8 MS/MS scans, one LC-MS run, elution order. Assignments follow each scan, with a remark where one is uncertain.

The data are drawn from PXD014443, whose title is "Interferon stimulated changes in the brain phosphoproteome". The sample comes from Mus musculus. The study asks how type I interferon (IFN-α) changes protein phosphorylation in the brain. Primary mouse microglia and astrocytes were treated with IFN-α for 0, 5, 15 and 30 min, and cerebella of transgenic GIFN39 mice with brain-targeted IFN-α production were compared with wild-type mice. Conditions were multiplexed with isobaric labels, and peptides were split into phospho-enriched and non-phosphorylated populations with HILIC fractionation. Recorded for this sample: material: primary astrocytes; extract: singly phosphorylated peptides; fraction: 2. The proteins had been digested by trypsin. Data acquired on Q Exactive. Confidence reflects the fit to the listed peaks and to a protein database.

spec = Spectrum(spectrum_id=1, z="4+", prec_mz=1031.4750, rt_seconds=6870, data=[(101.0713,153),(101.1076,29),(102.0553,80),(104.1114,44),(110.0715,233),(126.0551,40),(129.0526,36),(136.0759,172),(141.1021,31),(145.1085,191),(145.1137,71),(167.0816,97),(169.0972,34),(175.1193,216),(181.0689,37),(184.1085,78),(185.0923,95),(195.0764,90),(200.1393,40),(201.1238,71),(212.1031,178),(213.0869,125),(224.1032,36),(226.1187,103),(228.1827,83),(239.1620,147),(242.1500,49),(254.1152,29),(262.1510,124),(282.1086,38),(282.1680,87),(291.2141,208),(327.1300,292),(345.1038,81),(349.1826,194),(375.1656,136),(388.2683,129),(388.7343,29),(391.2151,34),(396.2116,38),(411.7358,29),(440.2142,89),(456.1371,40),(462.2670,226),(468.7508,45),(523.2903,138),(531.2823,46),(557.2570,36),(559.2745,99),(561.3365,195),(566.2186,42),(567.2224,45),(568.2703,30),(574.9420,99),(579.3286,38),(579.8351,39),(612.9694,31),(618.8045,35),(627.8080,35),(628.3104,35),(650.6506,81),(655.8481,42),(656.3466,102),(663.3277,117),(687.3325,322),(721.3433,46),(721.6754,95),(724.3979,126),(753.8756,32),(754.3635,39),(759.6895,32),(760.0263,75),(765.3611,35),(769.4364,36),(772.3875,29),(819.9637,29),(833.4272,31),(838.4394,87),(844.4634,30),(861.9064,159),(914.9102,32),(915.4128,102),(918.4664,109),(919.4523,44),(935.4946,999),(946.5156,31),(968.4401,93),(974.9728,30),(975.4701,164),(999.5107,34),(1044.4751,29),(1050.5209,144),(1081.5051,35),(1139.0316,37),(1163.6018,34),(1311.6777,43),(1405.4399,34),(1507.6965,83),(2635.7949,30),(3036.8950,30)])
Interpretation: [+144.1021]-HGGYQPS[+79.9663]DEHK[+144.1021]TDLNPDNLQGGDDLDPNYVLSSR with an M+1 precursor (0.60); or [+144.1021]-HGGYQPS[+79.9663]DEHK[+144.1021]TDLNPDN[+0.9840]LQGGDDLDPNYVLSSR (0.25); or [+144.1021]-HGGYQPSDEHK[+144.1021]T[+79.9663]DLNPDNLQGGDDLDPNYVLSSR with an M+1 precursor (0.10)
Source protein: Creatine kinase B-type (Ckb, Q04447)
Annotation (top candidate):
mz,ion
101.07,immonium Q
102.06,immonium E
110.07,immonium H
136.08,immonium Y
145.11,intact tag
175.12,y1
184.11,int NP-CO
185.09,int PD-CO
201.12,int LS
212.10,int NP
213.09,int PD
226.12,int QP
242.15,int LQ
262.15,y2
282.17,b1
327.13,int NPD
345.10,int GGDD
349.18,y3
375.17,int PNY
396.21,b3
440.21,int DLNP
462.27,y4
531.28,a4
559.27,b4
561.34,y5
568.27,int PDNLQ
687.33,b5
724.40,y6
753.88,b11-H3PO4²⁺
838.44,y7
861.91,b13-H3PO4²⁺
918.47,y8-NH3
935.49,y8
968.44,b8-H3PO4
975.47,b15-H3PO4²⁺
1050.52,y9
1081.51,b17-H3PO4²⁺
1163.60,y10
1507.70,y14

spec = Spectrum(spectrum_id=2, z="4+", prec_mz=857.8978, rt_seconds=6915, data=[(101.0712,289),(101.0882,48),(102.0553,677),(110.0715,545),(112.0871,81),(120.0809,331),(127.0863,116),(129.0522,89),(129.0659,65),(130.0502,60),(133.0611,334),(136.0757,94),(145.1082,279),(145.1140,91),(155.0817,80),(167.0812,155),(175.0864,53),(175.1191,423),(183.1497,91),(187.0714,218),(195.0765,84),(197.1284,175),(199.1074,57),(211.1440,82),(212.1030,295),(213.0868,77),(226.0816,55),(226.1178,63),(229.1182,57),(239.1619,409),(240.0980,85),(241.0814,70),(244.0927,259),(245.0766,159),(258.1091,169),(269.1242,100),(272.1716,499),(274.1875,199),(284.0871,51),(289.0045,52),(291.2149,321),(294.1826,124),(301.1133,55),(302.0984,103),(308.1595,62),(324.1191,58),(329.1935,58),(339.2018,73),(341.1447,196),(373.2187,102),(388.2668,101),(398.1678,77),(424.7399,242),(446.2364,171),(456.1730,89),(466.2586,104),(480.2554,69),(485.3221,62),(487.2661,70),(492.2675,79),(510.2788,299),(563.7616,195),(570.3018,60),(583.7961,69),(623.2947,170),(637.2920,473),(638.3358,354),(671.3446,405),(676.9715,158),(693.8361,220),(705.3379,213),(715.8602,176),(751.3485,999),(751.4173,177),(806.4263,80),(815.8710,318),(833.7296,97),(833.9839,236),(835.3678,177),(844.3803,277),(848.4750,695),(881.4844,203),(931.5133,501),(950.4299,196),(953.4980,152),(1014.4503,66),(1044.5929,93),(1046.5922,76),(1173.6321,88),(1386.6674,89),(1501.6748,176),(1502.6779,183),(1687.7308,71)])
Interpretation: [+144.1021]-YSEERESTFLDEGPNEQEIT[+79.9663]PLQHTPR with an M+2 precursor (0.90); or [+144.1021]-YSEERESTFLDEGPN[+0.9840]EQEIT[+79.9663]PLQHTPR with an M+1 precursor (0.10)
Either deamidation, or the instrument picked a heavier isotope.
Matched intensity: 65%
Source protein: Microtubule-associated protein 1A (Map1a, Q9QYR6)
Annotation (top candidate):
mz,ion
101.07,immonium Q
102.06,immonium E
110.07,immonium H
112.09,immonium R-NH3
120.08,immonium F
127.09,int GP-CO
136.08,immonium Y
145.11,intact tag
155.08,int GP
175.12,y1
183.15,int PL-CO
187.07,int EG
199.11,int TP
211.14,int PL
212.10,int PN
226.08,int NE-H2O
229.12,int LD
240.10,int EQ-H2O
244.09,int NE
245.08,int DE
258.11,int EQ
269.12,int GPN
272.17,y2
284.09,int DEG-H2O
302.10,int DEG
339.20,int PLQ
341.14,int PNE
373.22,y3
398.17,int EGPN
424.74,y7²⁺
466.26,y8-H3PO4²⁺
480.26,int LQHT
492.27,y4-H2O
510.28,y4
563.76,b8²⁺
637.29,b9²⁺
638.34,y5
693.84,b10²⁺
751.35,b11²⁺
751.42,y6
815.87,b12²⁺
835.37,b13-H2O²⁺
844.38,b13²⁺
848.48,y7
931.51,y8-H3PO4
1014.45,b16²⁺
1044.59,y9-H3PO4
1173.63,y10-H3PO4
1386.67,b10

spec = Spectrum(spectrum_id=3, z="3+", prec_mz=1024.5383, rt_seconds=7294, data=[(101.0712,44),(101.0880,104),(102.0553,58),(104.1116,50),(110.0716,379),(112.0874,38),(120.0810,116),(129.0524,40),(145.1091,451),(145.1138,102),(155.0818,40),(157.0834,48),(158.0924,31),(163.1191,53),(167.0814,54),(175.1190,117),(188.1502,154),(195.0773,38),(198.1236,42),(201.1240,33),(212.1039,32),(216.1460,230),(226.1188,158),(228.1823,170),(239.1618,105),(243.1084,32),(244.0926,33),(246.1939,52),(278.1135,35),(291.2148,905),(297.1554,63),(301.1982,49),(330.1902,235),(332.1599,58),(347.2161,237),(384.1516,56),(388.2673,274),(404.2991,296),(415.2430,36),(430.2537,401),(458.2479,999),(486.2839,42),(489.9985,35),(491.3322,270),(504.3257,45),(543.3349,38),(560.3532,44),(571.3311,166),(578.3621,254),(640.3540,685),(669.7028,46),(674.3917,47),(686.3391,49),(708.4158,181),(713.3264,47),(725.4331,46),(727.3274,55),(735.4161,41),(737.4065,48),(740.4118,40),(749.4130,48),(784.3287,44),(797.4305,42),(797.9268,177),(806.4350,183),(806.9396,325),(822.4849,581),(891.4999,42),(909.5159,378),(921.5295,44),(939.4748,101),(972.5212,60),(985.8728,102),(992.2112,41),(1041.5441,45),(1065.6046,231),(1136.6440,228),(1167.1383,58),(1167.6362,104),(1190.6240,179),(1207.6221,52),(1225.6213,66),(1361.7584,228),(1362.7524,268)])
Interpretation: [+144.1021]-ANQIS[+79.9663]PSNSSLK[+144.1021]NPQAGVSPFSSLK[+144.1021] with an M+1 precursor (0.95)
Matched intensity: 70%
Source protein: B-cell CLL/lymphoma 9-like protein (Bcl9l, Q67FY2)
Annotation:
mz,ion
101.07,immonium Q
120.08,immonium F
145.11,intact tag
188.15,a1
198.12,int PQ-CO
201.12,int SL
212.10,int NP
216.15,b1
226.12,int PQ
243.11,int NQ
291.21,y1
297.16,int PQA
330.19,b2
332.16,int SPF
404.30,y2
430.25,a3
458.25,b3
491.33,y3
543.33,a4
560.35,y4-H2O
571.33,b4
578.36,y4
640.35,b5-H3PO4
725.43,y5
737.41,b6-H3PO4
749.41,b12-H3PO4²⁺
806.44,b13-H3PO4²⁺
806.94,b13-H3PO4²⁺+i
822.48,y6
891.50,y7-H2O
909.52,y7
1065.60,y9
1136.64,y10
1167.14,y20²⁺
1167.64,y20²⁺+i
1225.62,b11-H3PO4
1361.76,y12
1362.75,y12+i

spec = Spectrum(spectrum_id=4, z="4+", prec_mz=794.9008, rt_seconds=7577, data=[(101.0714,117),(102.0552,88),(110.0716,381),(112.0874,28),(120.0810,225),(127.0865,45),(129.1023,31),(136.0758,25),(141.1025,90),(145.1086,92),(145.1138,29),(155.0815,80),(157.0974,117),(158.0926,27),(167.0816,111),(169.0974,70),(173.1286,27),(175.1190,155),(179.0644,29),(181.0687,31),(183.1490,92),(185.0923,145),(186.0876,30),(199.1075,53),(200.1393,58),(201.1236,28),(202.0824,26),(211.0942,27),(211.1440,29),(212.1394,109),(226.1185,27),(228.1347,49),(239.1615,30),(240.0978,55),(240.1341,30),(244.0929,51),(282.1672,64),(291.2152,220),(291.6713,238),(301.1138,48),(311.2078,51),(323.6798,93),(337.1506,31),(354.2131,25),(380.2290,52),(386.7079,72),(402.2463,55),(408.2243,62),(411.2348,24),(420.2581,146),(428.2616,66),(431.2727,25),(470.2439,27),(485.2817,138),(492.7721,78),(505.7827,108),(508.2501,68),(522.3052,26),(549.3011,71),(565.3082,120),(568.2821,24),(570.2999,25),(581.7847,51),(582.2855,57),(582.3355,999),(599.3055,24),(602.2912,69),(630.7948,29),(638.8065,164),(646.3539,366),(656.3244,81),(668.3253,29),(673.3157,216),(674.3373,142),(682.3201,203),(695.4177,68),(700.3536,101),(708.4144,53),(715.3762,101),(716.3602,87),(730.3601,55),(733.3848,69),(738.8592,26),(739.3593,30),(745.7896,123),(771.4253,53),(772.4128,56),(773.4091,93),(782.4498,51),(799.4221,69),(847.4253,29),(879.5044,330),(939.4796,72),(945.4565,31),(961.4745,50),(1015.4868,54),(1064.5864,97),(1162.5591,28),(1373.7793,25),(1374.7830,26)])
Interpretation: [+144.1021]-VRQEDENFNSLLQN[+0.9840]GVNLNNSPEEK[+144.1021] (0.75); or [+144.1021]-VRQEDENFNSLLQNGVNLNNSPEEK[+144.1021] with an M+1 precursor (0.05)
Either deamidation, or the instrument picked a heavier isotope.
Source protein: Erbin (Erbin, Q80TH2)
Annotation (top candidate):
mz,ion
101.07,immonium Q
102.06,immonium E
112.09,immonium R-NH3
120.08,immonium F
145.11,intact tag
291.22,y1
301.11,int QN[+0.9840]G
323.68,y4²⁺
386.71,b5²⁺
402.25,y2-H2O
420.26,y2
508.25,b7²⁺
549.30,y3
581.78,b8²⁺
582.29,b8²⁺+i
638.81,b9²⁺
646.35,y4
673.32,b10-H2O²⁺
682.32,b10²⁺
715.38,y5-H2O
716.36,y5-NH3
730.36,y12²⁺
733.38,y5
738.86,b11²⁺
739.36,b11²⁺+i
772.41,b5
847.43,y6
945.46,b15²⁺
961.47,y7
1015.49,b7
1162.56,b8

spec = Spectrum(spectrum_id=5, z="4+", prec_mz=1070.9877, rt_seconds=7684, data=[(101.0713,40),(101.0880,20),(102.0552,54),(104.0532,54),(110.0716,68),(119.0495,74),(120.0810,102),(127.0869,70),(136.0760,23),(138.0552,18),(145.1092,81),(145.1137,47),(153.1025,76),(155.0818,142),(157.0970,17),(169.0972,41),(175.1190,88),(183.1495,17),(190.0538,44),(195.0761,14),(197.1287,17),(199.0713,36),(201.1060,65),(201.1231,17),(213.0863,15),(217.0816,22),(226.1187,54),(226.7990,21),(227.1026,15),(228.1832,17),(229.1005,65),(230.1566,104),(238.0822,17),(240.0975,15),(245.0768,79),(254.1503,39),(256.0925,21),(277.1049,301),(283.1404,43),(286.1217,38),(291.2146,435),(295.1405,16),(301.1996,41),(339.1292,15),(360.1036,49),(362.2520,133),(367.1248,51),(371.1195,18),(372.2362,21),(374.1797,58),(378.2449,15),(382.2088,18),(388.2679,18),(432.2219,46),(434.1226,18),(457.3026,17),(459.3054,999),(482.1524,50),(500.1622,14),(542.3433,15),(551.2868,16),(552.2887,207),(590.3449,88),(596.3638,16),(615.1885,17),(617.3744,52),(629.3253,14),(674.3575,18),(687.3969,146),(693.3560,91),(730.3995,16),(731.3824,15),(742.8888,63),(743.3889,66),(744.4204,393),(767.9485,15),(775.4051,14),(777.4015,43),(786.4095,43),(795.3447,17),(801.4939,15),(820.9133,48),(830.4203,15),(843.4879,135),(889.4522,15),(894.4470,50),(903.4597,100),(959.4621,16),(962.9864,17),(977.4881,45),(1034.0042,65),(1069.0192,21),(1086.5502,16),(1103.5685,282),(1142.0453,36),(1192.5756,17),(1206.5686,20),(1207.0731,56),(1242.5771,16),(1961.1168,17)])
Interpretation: [+144.1021]-NDK[+144.1021]GREDPGQVSSFFNSEEAES[+79.9663]GEDEDIVGPMPAK[+144.1021] with an M+1 precursor (0.75); or [+144.1021]-NDK[+144.1021]GREDPGQVS[+79.9663]SFFNSEEAESGEDEDIVGPMPAK[+144.1021] with an M+1 precursor (0.10); or [+144.1021]-NDK[+144.1021]GREDPGQVSS[+79.9663]FFNSEEAESGEDEDIVGPMPAK[+144.1021] with an M+1 precursor (0.05)
Too few site-determining ions to place the modification firmly.
Source protein: GPALPP motifs-containing protein 1 (Gpalpp1, Q69ZC8)
Annotation (top candidate):
mz,ion
101.07,immonium Q
102.06,immonium E
104.05,immonium M
120.08,immonium F
127.09,int PG-CO
145.11,intact tag
155.08,int PG
157.10,int VG
169.10,int PA
199.07,int SE-H2O
201.11,int PM-CO
213.09,int DP
217.08,int SE
229.10,int PM
230.16,y3²⁺
245.08,int ED
254.15,int VGP
283.14,int PGQ
286.12,int GPM
291.21,y1
360.10,int DED
362.25,y2
374.18,b2
382.21,int PGQV
459.31,y3
552.29,b7²⁺
590.34,y4
629.33,b9²⁺
687.40,y5
693.36,b10²⁺
742.89,b11²⁺
743.39,b11²⁺+i
744.42,y6
777.40,b12-H2O²⁺
786.41,b12²⁺
820.91,b13-H2O²⁺
843.49,y7
894.45,b14-H2O²⁺
903.46,b14²⁺
1034.00,b16²⁺
1069.02,b17-NH3²⁺
1086.55,b7-NH3
1103.57,b7
1142.05,b18²⁺
1206.57,b19²⁺
1207.07,b19²⁺+i

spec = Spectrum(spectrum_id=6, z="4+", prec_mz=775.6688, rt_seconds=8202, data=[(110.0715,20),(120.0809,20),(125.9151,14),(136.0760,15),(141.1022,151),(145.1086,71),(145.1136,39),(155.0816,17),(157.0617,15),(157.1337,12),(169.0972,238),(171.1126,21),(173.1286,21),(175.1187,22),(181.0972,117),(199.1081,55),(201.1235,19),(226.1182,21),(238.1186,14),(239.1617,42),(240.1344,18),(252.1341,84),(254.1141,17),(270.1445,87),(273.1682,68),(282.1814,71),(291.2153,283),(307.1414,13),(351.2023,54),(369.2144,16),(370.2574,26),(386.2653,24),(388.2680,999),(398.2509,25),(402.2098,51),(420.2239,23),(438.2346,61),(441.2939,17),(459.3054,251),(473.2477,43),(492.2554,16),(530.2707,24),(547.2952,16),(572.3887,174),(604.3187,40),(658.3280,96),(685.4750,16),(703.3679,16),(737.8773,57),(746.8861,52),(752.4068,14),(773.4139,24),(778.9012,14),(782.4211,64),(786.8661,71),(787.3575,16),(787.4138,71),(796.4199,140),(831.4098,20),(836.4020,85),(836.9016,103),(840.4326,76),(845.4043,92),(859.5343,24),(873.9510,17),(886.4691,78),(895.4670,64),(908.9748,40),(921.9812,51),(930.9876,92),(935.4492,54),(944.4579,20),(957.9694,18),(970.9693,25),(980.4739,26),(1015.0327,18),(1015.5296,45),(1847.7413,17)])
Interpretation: [+144.1021]-QEAGQIS[+79.9663]PNRPTSVPTAPALSSIIAPK[+144.1021] with an M+1 precursor (0.98)
Matched intensity: 81%
Source protein: TOM1-like protein 1 (Tom1l1, Q923U0)
Annotation:
mz,ion
141.10,int AP-CO
145.11,intact tag
169.10,int AP
171.11,int PT-CO
173.13,int LS-CO
181.10,int PT-H2O
199.11,int PT
201.12,int LS
240.13,int APA
252.13,int PTA-H2O
270.14,int PTA
273.17,b1
282.18,int PAL
291.22,y1
369.21,int VPTA
370.26,y2-H2O
388.27,y2
402.21,b2
438.23,int PTAPA
441.29,y3-H2O
459.31,y3
473.25,b3
530.27,b4
572.39,y4
604.32,b10-H3PO4²⁺
658.33,b5
685.48,y5
703.37,b12-H3PO4²⁺
746.89,b13-H3PO4²⁺
786.87,b13-H2O²⁺
787.36,b13-NH3²⁺
796.42,b14-H3PO4²⁺
836.40,b14-H2O²⁺
836.90,b14-NH3²⁺
840.43,b7-H3PO4
845.40,b14²⁺
859.53,y7
895.47,b16-H3PO4²⁺
930.99,b17-H3PO4²⁺
935.45,b16-H2O²⁺
944.46,b16²⁺
970.97,b17-H2O²⁺
1015.03,b19-H3PO4²⁺
1015.53,b19-H3PO4²⁺+i

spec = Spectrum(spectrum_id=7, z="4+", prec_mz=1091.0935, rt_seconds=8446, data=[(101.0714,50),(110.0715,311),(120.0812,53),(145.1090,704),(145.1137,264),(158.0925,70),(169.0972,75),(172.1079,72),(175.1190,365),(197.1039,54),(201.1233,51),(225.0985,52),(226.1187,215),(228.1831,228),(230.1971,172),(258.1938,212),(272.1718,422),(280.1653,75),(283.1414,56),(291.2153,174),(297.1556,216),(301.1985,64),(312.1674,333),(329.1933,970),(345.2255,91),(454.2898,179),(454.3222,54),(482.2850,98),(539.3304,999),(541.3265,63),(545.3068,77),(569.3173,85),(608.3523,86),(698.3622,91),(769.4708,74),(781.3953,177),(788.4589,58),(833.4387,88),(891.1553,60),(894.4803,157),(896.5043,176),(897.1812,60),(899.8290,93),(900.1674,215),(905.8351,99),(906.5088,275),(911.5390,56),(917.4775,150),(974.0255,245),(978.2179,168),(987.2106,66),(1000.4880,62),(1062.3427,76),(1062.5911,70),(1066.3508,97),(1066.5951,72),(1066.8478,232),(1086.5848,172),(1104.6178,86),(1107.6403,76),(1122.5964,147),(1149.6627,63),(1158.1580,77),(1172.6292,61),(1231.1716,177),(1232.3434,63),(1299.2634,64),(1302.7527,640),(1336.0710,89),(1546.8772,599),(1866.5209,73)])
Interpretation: [+144.1021]-ISHSETLVESRPGQPALPQAVTK[+144.1021]PFPVTVANIS[+79.9663]PIPGR with an M+2 precursor (0.90)
Matched intensity: 69%
Source protein: XK-related protein 5 (Xkr5, Q5GH66)
Annotation:
mz,ion
101.07,immonium Q
110.07,immonium H
120.08,immonium F
145.11,intact tag
158.09,y1-NH3
169.10,int PA
175.12,y1
197.10,int SH-CO
201.12,int VT
225.10,int SH
226.12,int QP
230.20,a1
258.19,b1
283.14,int PGQ
297.16,int QPA
312.17,y3-NH3
329.19,y3
345.23,b2
454.29,a3
482.29,b3
539.33,y5
569.32,b4
608.35,y6-H3PO4
698.36,b5
769.47,int PQAVTK[+144.1021]
781.40,b6-H2O
833.44,b14²⁺
894.48,b7-H2O
905.84,b23³⁺
906.51,y9-H3PO4
917.48,b16²⁺
974.03,b17²⁺
987.21,b25³⁺
1086.58,b19²⁺
1122.60,b9-H2O
1302.75,y13-H3PO4
1546.88,y15-H3PO4

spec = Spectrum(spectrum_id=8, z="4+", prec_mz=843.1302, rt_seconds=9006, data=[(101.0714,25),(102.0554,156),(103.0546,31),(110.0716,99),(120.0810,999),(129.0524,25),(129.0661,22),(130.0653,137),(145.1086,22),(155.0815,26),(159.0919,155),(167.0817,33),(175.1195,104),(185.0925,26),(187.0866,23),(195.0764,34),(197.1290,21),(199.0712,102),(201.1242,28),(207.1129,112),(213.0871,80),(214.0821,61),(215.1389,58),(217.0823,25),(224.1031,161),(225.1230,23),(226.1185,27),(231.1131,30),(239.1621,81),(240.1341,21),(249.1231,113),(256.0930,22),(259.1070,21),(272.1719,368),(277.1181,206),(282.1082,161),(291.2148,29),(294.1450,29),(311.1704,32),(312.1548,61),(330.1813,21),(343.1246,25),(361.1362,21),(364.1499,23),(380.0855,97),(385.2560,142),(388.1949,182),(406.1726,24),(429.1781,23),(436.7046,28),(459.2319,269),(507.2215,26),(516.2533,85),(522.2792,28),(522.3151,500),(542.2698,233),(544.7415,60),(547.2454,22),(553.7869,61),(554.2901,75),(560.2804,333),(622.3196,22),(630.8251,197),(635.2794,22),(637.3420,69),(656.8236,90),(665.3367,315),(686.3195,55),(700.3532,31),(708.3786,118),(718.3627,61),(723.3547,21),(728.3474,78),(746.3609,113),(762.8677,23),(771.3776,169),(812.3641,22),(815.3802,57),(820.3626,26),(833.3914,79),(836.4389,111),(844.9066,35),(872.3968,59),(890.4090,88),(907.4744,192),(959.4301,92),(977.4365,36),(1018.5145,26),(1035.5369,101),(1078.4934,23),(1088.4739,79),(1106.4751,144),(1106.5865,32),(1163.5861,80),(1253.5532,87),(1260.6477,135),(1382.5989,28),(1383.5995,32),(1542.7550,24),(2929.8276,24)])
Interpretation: [+144.1021]-GGEATWSGSEFEISFPDS[+79.9663]PGAQAQADHLPR with an M+1 precursor (0.99)
Matched intensity: 78%
Source protein: Golgi reassembly-stacking protein 1 (Gorasp1, Q91X51)
Annotation:
mz,ion
101.07,immonium Q
102.06,immonium E
110.07,immonium H
120.08,immonium F
129.07,int GA
145.11,intact tag
155.08,int PG
159.09,immonium W
175.12,y1
185.09,int PD-CO
199.07,int SE-H2O
201.12,int IS
213.09,int PD
217.08,int SE
226.12,int PGA
249.12,int EF-CO
259.11,int EF-H2O
272.17,y2
277.12,int EF
361.14,int SGSE
364.15,int SEF
380.09,int PDS[+79.9663]
385.26,y3
388.19,b3
459.23,b4
522.32,y4
542.27,b5-H2O
547.25,y15³⁺
553.79,y10²⁺
554.29,y10²⁺+i
560.28,b5
622.32,y12-NH3²⁺
630.83,y12²⁺
637.34,y5
665.34,y13-H3PO4²⁺
708.38,y6
718.36,a6
728.35,b6-H2O
746.36,b6
771.38,y15-H3PO4²⁺
815.38,b7-H2O
820.36,y15²⁺
833.39,b7
836.44,y7
844.91,y16-H3PO4²⁺
872.40,b8-H2O
890.41,b8
907.47,y8
959.43,b9-H2O
977.44,b9
1018.51,y9-NH3
1035.54,y9
1088.47,b10-H2O
1163.59,y11
1253.55,b11
1260.65,y12
1382.60,b12
1383.60,b12+i